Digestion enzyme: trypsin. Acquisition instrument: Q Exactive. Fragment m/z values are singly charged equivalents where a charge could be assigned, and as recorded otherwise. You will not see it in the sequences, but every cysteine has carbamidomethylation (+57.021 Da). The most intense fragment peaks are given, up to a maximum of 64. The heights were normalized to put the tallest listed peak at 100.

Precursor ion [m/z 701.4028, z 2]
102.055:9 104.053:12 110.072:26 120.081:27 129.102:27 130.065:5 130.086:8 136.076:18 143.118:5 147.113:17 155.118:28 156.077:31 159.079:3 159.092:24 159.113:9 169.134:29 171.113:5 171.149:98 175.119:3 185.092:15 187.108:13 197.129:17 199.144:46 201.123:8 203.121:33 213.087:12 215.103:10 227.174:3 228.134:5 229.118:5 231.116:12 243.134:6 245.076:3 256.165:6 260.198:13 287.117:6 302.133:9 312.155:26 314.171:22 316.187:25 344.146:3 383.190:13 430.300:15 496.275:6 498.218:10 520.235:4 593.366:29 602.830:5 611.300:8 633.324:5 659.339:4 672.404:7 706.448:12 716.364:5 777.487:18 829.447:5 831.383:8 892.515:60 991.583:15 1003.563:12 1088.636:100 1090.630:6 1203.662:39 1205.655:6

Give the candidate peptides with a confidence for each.
VVDPVDAIYGIIK
Estimated confidence: 99%

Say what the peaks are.
| m/z | ion |
|---|---|
| 1088.636 | y(10) |
| 171.149 | a(2) |
| 892.515 | y(8) |
| 199.144 | b(2) |
| 1203.662 | y(11) |
| 169.134 | int PV-CO |
| 593.366 | y(5) |
| 129.102 | y(1)-H2O |
| 312.155 | int VDP |
| 314.171 | b(3) |
| 136.076 | imm(Y) |
| 777.487 | y(7) |
| 147.113 | y(1) |
| 197.129 | int PV |
| 185.092 | int DP-CO |
| 991.583 | y(9) |
| 430.300 | y(4) |
| 187.108 | int VD-CO |
| 260.198 | y(2) |
| 383.190 | int PVDA |
| 706.448 | y(6) |
| 213.087 | int DP |
| 215.103 | int VD |
| 130.086 | y(1)-NH3 |
| 496.275 | int PVDAI |
| 143.118 | int GI-CO |
| 171.113 | int GI |
| 659.339 | int PVDAIY |
| 227.174 | int II |

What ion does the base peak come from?
The m/z 1088.636 peak is y(10), meaning the last 10 residues (PVDAIYGIIK), charge 1+.

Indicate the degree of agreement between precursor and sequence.
The theoretical m/z is 701.4030, which gives an error of -0.3 ppm.

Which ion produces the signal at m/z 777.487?
m/z 777.487 is due to y(7), that is, the last 7 residues (AIYGIIK), charge 1+.

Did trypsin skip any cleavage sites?
There are none.